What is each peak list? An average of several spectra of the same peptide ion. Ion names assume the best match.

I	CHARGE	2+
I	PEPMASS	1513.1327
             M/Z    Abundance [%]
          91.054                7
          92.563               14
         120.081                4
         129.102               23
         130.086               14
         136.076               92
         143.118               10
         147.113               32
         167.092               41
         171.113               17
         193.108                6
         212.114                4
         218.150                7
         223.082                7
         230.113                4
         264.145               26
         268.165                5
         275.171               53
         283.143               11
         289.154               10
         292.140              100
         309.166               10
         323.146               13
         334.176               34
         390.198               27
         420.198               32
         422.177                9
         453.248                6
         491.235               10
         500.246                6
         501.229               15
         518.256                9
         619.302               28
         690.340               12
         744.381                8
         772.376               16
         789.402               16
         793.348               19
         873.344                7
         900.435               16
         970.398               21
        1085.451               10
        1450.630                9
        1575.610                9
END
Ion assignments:
  147.11 y1
  218.15 y2
  275.17 y3
  390.20 y4
  518.26 y5
  619.30 y6
  690.34 y7
  171.11 b2
  334.18 b3
  129.10 y1-18
  130.09 y1-17
  500.25 y5-18
  501.23 y5-17
  143.12 a2
  230.11 internal-TQ
  120.08 immonium F
  136.08 immonium Y
Candidate: AVYFPHQASNYDPDYDYEC[Carbamidomethyl]ATQDGAK - 90%
PTMs: carbamidomethylation on C19
Molecular formula: C133H181N33O47S
Calculated monoisotopic mass: 3024.2508 Da
Bonds covered: 9 of 25

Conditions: The sample is from Escherichia coli. Fragmentation = HCD.